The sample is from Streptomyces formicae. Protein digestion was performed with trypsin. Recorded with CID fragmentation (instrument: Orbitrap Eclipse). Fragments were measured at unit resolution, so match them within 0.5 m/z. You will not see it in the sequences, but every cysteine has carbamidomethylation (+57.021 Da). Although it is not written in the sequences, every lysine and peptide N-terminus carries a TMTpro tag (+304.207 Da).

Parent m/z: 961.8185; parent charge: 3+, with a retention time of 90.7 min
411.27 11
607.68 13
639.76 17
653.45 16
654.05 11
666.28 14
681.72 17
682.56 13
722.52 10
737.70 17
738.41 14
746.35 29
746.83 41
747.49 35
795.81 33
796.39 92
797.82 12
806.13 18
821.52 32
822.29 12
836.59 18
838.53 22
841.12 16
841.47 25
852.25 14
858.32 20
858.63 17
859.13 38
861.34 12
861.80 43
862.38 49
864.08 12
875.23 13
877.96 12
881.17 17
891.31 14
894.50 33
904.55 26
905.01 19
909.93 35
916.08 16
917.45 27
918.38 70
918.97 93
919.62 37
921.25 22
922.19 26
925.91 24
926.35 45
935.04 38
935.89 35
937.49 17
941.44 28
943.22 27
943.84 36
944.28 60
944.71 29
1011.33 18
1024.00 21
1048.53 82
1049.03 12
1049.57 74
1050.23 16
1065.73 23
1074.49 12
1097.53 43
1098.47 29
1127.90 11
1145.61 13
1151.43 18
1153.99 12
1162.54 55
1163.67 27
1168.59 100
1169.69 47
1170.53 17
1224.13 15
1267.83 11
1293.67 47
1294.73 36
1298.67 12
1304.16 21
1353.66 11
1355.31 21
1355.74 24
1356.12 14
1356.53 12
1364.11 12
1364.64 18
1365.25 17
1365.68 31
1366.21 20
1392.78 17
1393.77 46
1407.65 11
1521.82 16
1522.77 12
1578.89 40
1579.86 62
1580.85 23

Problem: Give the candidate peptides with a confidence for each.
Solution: STWAAFEAHGEVMNPLTATYLNR
Match probability: 99%

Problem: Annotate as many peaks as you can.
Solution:
653.45 b9++
666.28 y5+
746.83 b11++
796.39 b12++
821.52 b5+
838.53 y7+
858.32 y15++
861.80 b13++
918.38 b14++
1048.53 y9+
1074.49 b17++
1097.53 b7+
1098.47 b7+ isotope
1145.61 y10-NH3+
1162.54 y10+
1163.67 y10+ isotope
1168.59 b8+
1169.69 b8+ isotope
1293.67 y11+
1294.73 y11+ isotope
1355.31 b22++
1392.78 y12+
1521.82 y13+
1522.77 y13+ isotope
1578.89 y14+

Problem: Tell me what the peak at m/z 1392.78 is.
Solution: For m/z 1392.78, the assignment is y12+: the last 12 residues (VMNPLTATYLNR), charge 1+.

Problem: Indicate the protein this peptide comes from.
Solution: Corrinoid adenosyltransferase (KY5_5498c, A0A291QG72), residues 141 to 163.

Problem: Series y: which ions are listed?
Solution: y5, y7, y9, y10, y11, y12, y13, y14 and y15.

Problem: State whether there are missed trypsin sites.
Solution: Zero.